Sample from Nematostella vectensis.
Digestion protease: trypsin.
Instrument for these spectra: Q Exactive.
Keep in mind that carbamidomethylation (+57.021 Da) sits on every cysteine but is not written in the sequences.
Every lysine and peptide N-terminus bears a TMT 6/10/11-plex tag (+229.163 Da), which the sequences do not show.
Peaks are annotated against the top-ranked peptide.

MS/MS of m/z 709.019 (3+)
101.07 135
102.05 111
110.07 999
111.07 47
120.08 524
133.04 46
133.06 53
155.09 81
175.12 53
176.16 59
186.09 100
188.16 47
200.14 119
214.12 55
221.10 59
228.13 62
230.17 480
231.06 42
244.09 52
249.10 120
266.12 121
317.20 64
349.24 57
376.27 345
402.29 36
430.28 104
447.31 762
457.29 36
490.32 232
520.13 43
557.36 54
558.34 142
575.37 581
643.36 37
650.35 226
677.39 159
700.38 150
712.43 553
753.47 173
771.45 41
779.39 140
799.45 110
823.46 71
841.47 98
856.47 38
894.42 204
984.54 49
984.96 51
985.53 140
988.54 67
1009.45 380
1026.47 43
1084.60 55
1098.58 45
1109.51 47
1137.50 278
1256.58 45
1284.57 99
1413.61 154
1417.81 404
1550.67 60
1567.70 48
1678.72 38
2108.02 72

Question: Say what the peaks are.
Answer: 101.07 -> imm Q; 102.05 -> imm E; 110.07 -> imm H; 111.07 -> imm H iso1; 120.08 -> imm F; 133.04 -> imm C(cam); 230.17 -> tag ion; 231.06 -> internal DD; 244.09 -> internal DQ; 266.12 -> internal HQ; 349.24 -> a1; 376.27 -> y1; 430.28 -> y2-NH3; 447.31 -> y2; 490.32 -> b2; 520.13 -> internal CEDD; 557.36 -> y3-H2O; 558.34 -> y3-NH3; 575.37 -> y3; 650.35 -> b3; 712.43 -> y4; 779.39 -> b4; 823.46 -> y5-H2O; 841.47 -> y5; 894.42 -> b5; 988.54 -> y6; 1009.45 -> b6; 1098.58 -> y7-H2O; 1109.51 -> a7; 1137.50 -> b7; 1256.58 -> a8; 1284.57 -> b8; 1413.61 -> b9; 1550.67 -> b10; 1678.72 -> b11

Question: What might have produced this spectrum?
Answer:
1) FLCEDDQFEHQAK (99%)

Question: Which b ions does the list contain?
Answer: b2, b3, b4, b5, b6, b7, b8, b9, b10 and b11.

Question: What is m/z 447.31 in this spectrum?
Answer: The peak at m/z 447.31 is assigned to y2, which represents the last 2 residues (AK), charge 1+.

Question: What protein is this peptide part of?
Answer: Zinc finger protein 330 (NEMVEDRAFT_v1g53521, A7SH11), residues 153 to 165.